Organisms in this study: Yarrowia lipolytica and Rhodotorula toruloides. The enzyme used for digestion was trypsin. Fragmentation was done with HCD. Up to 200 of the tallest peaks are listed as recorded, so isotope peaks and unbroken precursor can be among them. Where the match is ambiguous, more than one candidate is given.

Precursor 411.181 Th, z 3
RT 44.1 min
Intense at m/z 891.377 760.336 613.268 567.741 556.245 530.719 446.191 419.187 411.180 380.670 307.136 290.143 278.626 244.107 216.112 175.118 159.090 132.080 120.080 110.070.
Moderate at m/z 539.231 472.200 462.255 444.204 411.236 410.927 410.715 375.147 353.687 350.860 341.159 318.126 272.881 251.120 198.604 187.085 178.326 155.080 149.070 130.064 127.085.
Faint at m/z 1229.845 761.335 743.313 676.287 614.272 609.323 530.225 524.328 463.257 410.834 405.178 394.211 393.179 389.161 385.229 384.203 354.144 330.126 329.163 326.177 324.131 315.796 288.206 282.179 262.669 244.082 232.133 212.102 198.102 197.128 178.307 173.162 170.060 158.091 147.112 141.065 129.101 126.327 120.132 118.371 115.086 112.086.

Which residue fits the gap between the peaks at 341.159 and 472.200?
The interval measures 131.041 and matches methionine (M), residue mass 131.040.

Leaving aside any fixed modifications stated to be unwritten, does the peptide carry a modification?
None.

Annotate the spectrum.
175.118 y(1) | 290.143 y(2) | 419.187 y(3) | 556.245 y(4) | 278.626 y(4)²⁺ | 613.268 y(5) | 307.136 y(5)²⁺ | 760.336 y(6) | 380.670 y(6)²⁺ | 891.377 y(7) | 446.191 y(7)²⁺ | 539.231 y(8)²⁺ | 567.741 y(9)²⁺ | 155.080 b(2) | 341.159 b(3) | 472.200 b(4) | 676.287 b(6) | 158.091 y(1)-NH3 | 743.313 y(6)-NH3 | 530.225 y(8)-H2O²⁺ | 530.719 y(8)-NH3²⁺ | 127.085 a(2) | 444.204 a(4) | 405.178 p-H2O³⁺ | 411.180 p³⁺ | 216.112 int(GW-CO) | 244.107 int(GW) | 318.126 int(WM) | 324.131 int(GHE) | 375.147 int(GWM) | 110.070 imm. H | 112.086 imm. R-NH3 | 120.080 imm. F | 159.090 imm. W | 614.272 y(5) 13C | 761.335 y(6) 13C

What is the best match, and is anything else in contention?
  PGWMFGHEDR 99%

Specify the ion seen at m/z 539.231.
The peak at m/z 539.231 comes from y(8)²⁺, that is, the last 8 residues (WMFGHEDR), charge 2+.

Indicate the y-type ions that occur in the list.
y1, y2, y3, y4, y5, y6, y7, y8 and y9.

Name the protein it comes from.
RHTO0S07e03070g1_1 (FGENESH: predicted gene_7.72, A0A061B724, Rhodotorula toruloides), residues 204 to 213.